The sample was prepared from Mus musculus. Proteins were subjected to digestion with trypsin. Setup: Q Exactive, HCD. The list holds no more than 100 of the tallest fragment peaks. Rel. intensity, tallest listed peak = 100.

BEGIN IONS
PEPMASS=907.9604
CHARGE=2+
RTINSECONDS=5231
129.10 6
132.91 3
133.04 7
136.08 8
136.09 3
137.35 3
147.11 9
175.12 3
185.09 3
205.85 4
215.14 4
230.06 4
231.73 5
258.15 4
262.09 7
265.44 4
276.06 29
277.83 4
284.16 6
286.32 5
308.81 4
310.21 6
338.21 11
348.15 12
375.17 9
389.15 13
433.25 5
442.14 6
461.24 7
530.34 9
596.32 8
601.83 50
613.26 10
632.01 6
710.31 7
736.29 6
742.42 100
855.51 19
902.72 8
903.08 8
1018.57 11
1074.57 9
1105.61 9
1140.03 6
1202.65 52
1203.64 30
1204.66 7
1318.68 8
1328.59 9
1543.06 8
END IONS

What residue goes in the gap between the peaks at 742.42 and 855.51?
They sit 113.09 apart, and that matches leucine or isoleucine (L/I) (residue mass 113.08).

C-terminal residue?
Lysine, K.

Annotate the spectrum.
y1+ (147.11), y4+ (530.34), y6+ (742.42), y7+ (855.51), y8+ (1018.57), y9+ (1105.61), y10+ (1202.65), y10++ (601.83), b3+ (338.21), b5+ (613.26), y1-H2O+ (129.10), y2-NH3+ (258.15), a3+ (310.21), internal PS (185.09), internal C[Carbamidomethyl]D (276.06), internal PSY (348.15), internal IC[Carbamidomethyl]D (389.15), internal PDRVQ (596.32), immonium C(cam) (133.04), immonium Y (136.08)

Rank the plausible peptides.
#1 [Gln->pyro-Glu]-QLIC[Carbamidomethyl]DPSYIPDRVQK (high)